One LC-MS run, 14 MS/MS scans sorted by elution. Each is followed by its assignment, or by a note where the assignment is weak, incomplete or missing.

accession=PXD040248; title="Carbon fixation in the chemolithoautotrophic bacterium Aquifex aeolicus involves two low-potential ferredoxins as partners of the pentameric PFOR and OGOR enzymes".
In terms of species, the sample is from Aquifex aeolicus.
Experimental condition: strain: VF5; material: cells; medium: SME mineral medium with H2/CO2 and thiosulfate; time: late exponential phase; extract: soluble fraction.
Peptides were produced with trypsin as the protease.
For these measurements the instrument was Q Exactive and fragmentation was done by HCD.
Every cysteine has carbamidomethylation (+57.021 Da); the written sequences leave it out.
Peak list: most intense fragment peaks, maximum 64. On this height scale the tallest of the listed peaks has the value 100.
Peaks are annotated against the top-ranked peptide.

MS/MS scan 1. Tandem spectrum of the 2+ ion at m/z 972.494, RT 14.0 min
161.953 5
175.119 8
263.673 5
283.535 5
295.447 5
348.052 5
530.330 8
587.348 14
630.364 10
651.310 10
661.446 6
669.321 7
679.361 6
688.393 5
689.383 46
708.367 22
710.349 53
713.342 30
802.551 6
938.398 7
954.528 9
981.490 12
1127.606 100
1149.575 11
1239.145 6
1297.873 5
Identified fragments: none
Possible sequences: unknown

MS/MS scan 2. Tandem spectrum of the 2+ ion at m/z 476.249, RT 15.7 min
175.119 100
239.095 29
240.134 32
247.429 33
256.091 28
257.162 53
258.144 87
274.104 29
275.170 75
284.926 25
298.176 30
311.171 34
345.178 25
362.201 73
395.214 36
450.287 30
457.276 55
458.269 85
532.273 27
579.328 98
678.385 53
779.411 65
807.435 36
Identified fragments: 450.287 = y3, 579.328 = y4, 678.385 = y5, 807.435 = y6, 274.104 = b3, 395.214 = y6-H2O^2, 256.091 = b3-H2O
Possible sequences:
1. GSEVEFRK, 0.90
Molecular formula: C41H66N12O14; Theoretical neutral mass: 950.4821 Da; Explained intensity: 27%; Cleavages seen: 4 of 7

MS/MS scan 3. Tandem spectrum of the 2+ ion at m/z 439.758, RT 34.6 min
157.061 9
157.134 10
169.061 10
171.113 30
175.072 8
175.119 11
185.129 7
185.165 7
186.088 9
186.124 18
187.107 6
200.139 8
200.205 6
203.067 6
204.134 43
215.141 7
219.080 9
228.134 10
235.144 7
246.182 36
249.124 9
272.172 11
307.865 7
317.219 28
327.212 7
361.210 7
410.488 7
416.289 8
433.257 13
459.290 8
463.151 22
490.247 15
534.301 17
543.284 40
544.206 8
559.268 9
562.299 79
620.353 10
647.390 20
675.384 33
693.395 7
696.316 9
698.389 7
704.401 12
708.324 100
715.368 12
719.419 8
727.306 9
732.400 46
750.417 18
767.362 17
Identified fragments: 204.134 = y2, 317.219 = y3, 433.257 = b3, 562.299 = b4, 675.384 = b5, 732.400 = b6, 186.124 = y2-H2O, 187.107 = y2-NH3, 704.401 = y6-H2O, 534.301 = a4, 647.390 = a5
Possible sequences:
1. RLYELGK, 0.25

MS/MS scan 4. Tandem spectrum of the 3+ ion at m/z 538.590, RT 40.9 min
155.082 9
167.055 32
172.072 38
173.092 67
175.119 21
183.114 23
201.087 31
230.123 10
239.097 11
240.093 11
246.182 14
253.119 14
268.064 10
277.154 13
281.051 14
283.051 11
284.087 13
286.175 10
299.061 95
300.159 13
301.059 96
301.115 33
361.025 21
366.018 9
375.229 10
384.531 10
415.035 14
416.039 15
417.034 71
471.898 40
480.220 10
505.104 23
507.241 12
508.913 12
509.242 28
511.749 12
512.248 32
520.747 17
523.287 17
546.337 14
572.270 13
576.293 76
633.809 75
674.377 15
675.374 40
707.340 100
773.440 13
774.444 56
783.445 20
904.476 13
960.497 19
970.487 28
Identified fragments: 175.119 = y1, 512.248 = y8^2, 576.293 = y9^2, 633.809 = y10^2, 707.340 = y11^2, 471.898 = y11^3, 201.087 = b2, 173.092 = a2
Possible sequences:
1. AEFDKEAYAERER, 0.90
Molecular formula: C69H104N20O25; Theoretical neutral mass: 1612.7481 Da; Explained intensity: 31%; Cleavages seen: 5 of 12

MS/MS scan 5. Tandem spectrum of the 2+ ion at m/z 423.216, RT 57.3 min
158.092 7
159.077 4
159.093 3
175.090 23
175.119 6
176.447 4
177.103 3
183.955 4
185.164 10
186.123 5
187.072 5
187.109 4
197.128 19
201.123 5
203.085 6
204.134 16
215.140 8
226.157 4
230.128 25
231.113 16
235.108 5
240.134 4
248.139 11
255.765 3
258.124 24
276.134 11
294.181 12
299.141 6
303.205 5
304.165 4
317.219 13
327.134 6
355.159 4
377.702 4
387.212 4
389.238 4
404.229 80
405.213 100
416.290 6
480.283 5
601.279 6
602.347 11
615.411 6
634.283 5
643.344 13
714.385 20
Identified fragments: 204.134 = y2, 317.219 = y3, 480.283 = y4, 643.344 = y5, 714.385 = y6, 203.085 = b2, 186.123 = y2-H2O, 187.109 = y2-NH3, 175.090 = a2
Possible sequences:
1. MAYYLGK, 0.95
Molecular formula: C40H60N8O10S; Theoretical neutral mass: 844.4153 Da; Explained intensity: 19%; Cleavages seen: 5 of 6

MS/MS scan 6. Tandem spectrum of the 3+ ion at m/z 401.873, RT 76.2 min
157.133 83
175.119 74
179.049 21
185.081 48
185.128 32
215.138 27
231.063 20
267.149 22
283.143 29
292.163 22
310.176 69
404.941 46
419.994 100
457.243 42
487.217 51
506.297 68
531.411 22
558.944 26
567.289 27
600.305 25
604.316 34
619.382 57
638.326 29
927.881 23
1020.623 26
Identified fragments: 310.176 = y2, 457.243 = y3, 604.316 = y4, 487.217 = b4, 600.305 = b5
Possible sequences:
1. KNEDIFFYK, 0.90
Molecular formula: C58H82N12O16; Theoretical neutral mass: 1202.5972 Da; Explained intensity: 22%; Cleavages seen: 4 of 8

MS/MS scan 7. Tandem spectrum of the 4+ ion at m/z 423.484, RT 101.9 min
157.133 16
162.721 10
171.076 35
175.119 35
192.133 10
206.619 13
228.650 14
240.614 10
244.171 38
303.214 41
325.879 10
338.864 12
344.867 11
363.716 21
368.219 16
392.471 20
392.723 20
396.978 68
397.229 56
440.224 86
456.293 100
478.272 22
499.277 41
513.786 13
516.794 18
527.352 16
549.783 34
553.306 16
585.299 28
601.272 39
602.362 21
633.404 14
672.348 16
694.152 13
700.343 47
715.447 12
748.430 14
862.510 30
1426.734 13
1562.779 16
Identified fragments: none
Possible sequences: no reliable match

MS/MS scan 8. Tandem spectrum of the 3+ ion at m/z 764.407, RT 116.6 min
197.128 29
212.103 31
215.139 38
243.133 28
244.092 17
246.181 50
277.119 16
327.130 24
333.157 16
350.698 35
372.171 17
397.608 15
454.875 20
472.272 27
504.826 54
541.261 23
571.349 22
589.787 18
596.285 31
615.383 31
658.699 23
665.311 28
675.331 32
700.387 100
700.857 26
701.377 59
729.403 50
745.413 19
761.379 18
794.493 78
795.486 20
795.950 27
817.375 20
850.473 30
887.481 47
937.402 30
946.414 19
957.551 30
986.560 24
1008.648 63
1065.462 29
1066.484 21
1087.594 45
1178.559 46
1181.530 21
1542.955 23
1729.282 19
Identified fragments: none
Possible sequences: no peptide assigned

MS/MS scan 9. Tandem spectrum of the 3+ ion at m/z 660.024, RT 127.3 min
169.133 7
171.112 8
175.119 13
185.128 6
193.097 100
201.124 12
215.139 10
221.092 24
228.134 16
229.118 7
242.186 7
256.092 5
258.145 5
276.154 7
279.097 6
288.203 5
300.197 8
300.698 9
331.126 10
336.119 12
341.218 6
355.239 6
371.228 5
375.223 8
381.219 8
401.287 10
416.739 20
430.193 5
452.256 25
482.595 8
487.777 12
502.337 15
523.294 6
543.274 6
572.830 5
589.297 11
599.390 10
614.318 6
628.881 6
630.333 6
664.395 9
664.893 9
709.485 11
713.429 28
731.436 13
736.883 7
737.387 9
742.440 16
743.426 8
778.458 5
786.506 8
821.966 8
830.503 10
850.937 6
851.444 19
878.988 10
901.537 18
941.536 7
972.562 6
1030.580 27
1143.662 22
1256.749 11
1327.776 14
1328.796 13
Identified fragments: none
Possible sequences: unidentified

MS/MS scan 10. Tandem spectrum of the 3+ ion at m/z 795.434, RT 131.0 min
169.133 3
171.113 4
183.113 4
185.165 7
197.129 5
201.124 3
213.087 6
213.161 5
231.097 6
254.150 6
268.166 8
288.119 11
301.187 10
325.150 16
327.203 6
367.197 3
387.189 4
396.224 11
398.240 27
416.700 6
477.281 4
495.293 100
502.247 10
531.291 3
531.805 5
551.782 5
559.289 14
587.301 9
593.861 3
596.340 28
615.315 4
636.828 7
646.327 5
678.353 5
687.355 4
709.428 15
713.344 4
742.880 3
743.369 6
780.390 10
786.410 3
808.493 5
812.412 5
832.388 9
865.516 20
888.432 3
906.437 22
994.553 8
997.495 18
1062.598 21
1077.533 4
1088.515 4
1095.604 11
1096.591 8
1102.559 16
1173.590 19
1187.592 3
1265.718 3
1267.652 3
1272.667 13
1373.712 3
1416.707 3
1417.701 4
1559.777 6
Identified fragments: none
Possible sequences: no reliable match

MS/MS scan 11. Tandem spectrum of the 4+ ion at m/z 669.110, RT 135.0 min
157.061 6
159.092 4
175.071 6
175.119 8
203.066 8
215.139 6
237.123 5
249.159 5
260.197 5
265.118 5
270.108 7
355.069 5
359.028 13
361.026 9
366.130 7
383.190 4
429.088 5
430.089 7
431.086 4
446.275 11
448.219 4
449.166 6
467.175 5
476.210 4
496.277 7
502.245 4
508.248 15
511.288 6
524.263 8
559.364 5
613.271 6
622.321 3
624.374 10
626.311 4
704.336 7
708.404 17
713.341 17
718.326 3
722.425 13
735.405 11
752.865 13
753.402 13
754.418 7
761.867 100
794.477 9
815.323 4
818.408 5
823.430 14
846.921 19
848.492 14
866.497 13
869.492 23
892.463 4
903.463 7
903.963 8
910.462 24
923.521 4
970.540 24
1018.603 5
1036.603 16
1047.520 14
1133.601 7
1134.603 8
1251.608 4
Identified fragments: none
Possible sequences: no peptide assigned
Some peaks fit a peptide that may have been co-isolated: SDYTFYLWIK (2+, m/z 668.34): 203.066 = b2, 260.197 = y2, 366.130 = b3, 446.275 = y3, 467.175 = b4, 559.364 = y4, 722.425 = y5, 869.492 = y6, 970.540 = y7, 1133.601 = y8

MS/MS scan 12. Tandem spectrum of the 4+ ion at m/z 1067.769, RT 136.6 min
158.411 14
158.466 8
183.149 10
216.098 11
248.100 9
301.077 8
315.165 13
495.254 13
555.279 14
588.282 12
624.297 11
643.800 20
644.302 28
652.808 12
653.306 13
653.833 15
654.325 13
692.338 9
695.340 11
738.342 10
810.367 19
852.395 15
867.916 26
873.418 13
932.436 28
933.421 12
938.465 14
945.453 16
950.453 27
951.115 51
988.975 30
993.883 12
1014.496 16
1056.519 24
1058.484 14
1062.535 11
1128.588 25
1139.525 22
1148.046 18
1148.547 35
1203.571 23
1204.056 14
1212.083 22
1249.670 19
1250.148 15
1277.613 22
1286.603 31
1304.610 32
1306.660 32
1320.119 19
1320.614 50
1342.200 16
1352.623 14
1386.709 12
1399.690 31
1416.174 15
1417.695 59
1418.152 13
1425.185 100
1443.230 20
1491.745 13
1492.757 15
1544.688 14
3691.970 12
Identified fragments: none
Possible sequences: unidentified

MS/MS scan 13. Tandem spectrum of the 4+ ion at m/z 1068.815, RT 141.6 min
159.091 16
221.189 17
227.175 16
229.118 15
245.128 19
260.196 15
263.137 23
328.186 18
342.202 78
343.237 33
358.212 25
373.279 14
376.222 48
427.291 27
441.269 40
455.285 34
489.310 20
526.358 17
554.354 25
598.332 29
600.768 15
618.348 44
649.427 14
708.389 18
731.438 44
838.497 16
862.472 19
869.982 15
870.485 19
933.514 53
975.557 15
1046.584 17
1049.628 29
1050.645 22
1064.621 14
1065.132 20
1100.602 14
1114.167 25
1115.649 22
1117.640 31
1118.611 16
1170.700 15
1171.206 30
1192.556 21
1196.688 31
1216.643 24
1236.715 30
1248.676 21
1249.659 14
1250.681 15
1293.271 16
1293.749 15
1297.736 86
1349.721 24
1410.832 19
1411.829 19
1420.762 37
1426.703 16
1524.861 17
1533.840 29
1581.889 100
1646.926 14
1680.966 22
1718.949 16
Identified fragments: none
Possible sequences: unknown
Some peaks fit a peptide that may have been co-isolated: LLDLVGNLTFSEAIYLLLK (2+, m/z 1068.13): 227.175 = b2, 260.196 = y2, 342.202 = b3, 373.279 = y3, 455.285 = b4, 554.354 = b5, 649.427 = y5, 1049.628 = y9, 1196.688 = y10, 1297.736 = y11, 1410.832 = y12, 1524.861 = y13, 1581.889 = y14, 1680.966 = y15

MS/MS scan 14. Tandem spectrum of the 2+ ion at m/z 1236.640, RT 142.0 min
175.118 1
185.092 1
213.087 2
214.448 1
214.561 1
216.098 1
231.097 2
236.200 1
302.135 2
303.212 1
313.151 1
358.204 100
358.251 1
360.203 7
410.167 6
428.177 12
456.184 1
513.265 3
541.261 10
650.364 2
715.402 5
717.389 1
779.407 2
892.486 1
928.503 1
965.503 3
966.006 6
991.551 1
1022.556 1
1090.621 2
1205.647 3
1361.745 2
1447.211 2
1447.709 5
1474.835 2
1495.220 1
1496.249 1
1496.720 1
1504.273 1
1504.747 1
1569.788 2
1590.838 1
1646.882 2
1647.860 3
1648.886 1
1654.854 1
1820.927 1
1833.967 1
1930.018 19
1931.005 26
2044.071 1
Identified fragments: none
Possible sequences: unidentified